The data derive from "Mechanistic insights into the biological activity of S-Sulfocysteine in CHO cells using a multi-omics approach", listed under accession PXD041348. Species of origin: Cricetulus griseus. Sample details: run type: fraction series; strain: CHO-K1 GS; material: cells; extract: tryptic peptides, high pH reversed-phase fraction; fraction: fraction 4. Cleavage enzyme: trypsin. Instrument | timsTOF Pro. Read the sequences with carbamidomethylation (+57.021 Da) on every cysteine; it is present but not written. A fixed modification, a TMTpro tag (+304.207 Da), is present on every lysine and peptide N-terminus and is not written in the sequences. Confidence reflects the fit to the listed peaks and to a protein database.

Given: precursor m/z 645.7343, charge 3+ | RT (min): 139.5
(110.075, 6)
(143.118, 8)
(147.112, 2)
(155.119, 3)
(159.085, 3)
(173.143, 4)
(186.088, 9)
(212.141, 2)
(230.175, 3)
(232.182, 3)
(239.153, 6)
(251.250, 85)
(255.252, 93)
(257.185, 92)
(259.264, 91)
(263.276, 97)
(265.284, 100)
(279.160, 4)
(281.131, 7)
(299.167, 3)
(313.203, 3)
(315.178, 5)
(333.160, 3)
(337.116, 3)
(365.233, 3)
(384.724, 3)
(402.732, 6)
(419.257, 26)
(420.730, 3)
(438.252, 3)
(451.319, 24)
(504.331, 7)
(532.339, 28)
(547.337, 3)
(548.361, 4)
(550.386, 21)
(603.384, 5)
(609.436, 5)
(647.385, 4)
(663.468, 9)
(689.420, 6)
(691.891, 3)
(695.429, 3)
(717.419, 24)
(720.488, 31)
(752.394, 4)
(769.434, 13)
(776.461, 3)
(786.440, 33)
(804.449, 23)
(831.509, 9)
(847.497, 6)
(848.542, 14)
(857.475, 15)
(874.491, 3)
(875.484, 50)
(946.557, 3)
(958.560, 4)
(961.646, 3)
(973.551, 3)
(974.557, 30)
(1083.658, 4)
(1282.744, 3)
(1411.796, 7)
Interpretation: NLNASAVIQGLVK (confidence 99%)
Mods: only the fixed ones
Chemical formula: C74[13C]14H153N19[15N]4O24
Calculated monoisotopic mass: 1934.1810 Da
Explained intensity: 32%
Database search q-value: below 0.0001
Precursor neutral mass: 1934.181 Da
Interpreted peaks: b1 419.257; y1 451.319; b2 532.339; y2 550.386; y3 663.468; a4 689.420; b4 717.419; y4 720.488; b5-H2O 786.440; b5 804.449; a6 847.497; y5 848.542; b6-H2O 857.475; b6 875.484; a7 946.557; y6 961.646; b7 974.557